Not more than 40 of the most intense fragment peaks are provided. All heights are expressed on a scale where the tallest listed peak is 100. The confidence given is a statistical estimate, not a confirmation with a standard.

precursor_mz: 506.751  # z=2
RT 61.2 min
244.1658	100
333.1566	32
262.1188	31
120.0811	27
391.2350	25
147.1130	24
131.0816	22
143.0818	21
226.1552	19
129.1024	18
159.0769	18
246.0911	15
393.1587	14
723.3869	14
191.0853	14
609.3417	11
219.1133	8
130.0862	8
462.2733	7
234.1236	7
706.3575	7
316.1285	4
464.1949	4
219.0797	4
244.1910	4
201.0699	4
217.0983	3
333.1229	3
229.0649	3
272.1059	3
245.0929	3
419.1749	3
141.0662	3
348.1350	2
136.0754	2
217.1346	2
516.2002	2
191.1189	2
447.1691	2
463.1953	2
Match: ASMNFAFPK
Probability: 99%
Formula: C47H69N11O12S
Protein match: Lipoprotein (TDE_2188, Q73KM9)
Position in protein: 398-406
Protein's organism: Treponema denticola
Measured neutral mass: 1011.487 Da
Order not fixed by the main ion series: A1-S2
Fragment assignments: 147.11 -> y1, 244.17 -> y2, 391.24 -> y3, 462.27 -> y4, 609.34 -> y5, 723.39 -> y6, 159.08 -> b2, 129.10 -> y1-H2O, 130.09 -> y1-NH3, 226.16 -> y2-H2O, 706.36 -> y6-NH3, 141.07 -> b2-H2O, 272.11 -> b3-H2O, 131.08 -> a2, 191.09 -> internal-SM-CO, 191.12 -> internal-FA-CO, 201.07 -> internal-SM-H2O, 219.08 -> internal-SM, 219.11 -> internal-FA, 234.12 -> internal-NF-CO, 246.09 -> internal-MN, 262.12 -> internal-NF, 333.12 -> internal-SMN, 333.16 -> internal-NFA, 393.16 -> internal-MNF, 464.19 -> internal-MNFA, 120.08 -> imm F

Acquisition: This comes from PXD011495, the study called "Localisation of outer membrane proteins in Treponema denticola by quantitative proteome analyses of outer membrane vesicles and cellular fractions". The sample was sourced from Treponema denticola ATCC 35405. Recorded for this sample: strain: ATCC 35405. The sample was digested using trypsin. The instrument was Q Exactive, and the fragmentation method was HCD.